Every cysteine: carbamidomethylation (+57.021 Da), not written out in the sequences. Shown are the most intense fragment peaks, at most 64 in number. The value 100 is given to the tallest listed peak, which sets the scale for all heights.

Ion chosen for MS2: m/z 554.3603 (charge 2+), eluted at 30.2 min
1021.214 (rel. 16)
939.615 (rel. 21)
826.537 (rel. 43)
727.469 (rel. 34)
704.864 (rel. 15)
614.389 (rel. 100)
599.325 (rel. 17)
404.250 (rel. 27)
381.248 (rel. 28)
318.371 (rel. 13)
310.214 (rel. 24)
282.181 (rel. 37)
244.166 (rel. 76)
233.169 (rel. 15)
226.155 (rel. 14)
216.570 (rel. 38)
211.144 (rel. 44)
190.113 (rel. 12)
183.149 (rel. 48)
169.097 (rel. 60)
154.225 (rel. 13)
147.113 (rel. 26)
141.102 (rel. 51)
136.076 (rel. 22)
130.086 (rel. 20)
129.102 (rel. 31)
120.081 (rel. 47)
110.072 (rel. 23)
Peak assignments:
ion	m/z
y(1)	147.113
y(4)	404.250
y(6)	614.389
y(7)	727.469
y(8)	826.537
y(9)	939.615
b(2)	169.097
b(3)	282.181
b(4)	381.248
y(1)-H2O	129.102
y(1)-NH3	130.086
a(2)	141.102
int. PI-CO	183.149
int. PI	211.144
int. PIV	310.214
Sequence: APIVIPISGLK
P(correct): 99%
Elemental formula: C53H94N12O13
Calculated mass: 1106.7063 Da
Share of listed intensity explained: 65%
Bonds covered: 6 of 10
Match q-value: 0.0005
From protein: Tr-type G domain-containing protein (H312_02492, A0A059EYL3)
Order taken from the database: A1-P2, P6-I7, S8-L10

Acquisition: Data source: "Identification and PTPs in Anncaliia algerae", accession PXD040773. Biological source: Anncaliia algerae. Conditions of this sample: material: purified polar tubes from germinated spores; extract: sequential extract: 2.5% SDS, then 2.5% SDS with 100 mM DTT. Proteins were cut into peptides with trypsin. These are HCD spectra acquired on Q Exactive HF.